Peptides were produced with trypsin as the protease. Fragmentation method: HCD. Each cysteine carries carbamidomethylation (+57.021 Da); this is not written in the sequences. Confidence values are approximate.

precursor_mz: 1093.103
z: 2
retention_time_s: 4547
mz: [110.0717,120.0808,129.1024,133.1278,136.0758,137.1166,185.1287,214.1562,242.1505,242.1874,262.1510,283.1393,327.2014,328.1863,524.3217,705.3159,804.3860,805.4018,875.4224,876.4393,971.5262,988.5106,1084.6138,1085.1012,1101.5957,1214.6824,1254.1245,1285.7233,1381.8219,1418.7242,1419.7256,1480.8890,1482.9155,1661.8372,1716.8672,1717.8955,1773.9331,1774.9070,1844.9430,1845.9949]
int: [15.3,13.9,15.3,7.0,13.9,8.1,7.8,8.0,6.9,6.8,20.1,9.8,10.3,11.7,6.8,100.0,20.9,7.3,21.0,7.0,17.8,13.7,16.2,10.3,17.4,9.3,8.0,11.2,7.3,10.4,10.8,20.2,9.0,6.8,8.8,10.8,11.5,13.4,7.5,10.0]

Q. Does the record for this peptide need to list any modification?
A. No, there is none to report.

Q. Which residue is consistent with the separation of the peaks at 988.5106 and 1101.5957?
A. The spacing comes out at 113.0851. That corresponds to leucine or isoleucine (L/I), residue mass 113.0841.

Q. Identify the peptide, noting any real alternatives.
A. IKVAGPNGYAILLAVPGSSDSR (firm)

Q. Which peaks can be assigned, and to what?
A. 136.0758 = immonium Y; 185.1287 = internal-AI; 242.1874 = b2; 262.1510 = y2; 705.3159 = y7; 804.3860 = y8; 875.4224 = y9; 971.5262 = b10; 988.5106 = y10; 1084.6138 = b11; 1101.5957 = y11; 1214.6824 = y12; 1285.7233 = y13; 1381.8219 = b14; 1480.8890 = b15; 1716.8672 = y17; 1773.9331 = y18; 1844.9430 = y19

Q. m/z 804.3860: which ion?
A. The ion y8 gives the peak at m/z 804.3860; it corresponds to the last 8 residues (VPGSSDSR), charge 1+.

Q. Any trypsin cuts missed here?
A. Missed cleavages: 1; C-terminal to K2.

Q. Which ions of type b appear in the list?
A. b2, b10, b11, b14 and b15.

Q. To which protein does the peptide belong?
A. RNA-binding protein 15 (RBM15, Q96T37), residues 849 to 870.